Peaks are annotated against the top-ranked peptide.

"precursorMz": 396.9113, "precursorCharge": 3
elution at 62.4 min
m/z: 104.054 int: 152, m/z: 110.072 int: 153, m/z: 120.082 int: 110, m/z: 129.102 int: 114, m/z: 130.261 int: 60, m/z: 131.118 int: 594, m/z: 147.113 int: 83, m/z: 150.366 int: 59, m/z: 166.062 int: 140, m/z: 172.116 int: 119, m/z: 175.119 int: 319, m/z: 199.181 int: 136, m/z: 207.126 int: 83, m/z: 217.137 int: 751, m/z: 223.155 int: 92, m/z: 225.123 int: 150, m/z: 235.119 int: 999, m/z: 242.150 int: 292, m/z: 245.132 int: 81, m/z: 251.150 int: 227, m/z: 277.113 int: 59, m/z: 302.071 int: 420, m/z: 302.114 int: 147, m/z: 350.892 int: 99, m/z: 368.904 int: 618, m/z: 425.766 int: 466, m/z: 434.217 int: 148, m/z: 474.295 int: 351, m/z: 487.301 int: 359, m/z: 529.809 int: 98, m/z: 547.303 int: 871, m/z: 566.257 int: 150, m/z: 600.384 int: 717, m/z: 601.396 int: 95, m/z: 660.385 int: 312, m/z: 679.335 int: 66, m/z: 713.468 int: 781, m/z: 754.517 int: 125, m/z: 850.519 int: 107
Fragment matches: 175.119: y(1) | 487.301: y(4) | 600.384: y(5) | 713.468: y(6) | 850.519: y(7) | 425.766: y(7)++ | 474.295: y(8)++ | 242.150: b(2) | 529.809: y(9)-NH3++ | 225.123: b(2)-NH3 | 660.385: int. PHILQA | 110.072: H immonium
Plausible peptides:
  LQPHILQAIR (near certain)
Modifications: none
Precursor error: -1.5 ppm
Intensity explained: 38%
Protein: Penicillin-binding protein (BSQ49_07740, A0A3S6QQ09)
Protein positions: 550-559
Taxon: Liquorilactobacillus hordei

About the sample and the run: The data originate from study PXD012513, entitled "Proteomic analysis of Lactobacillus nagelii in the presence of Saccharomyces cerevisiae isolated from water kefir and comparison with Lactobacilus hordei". Experimental condition: organism: Liquorilactobacillus hordei; strain: TMW 1.1822; material: whole culture cells; treatment: none (single culture); time: 10 hour; medium: water kefir medium. Peptides were generated by digestion with trypsin. Which instrument and fragmentation? Q Exactive HF and HCD.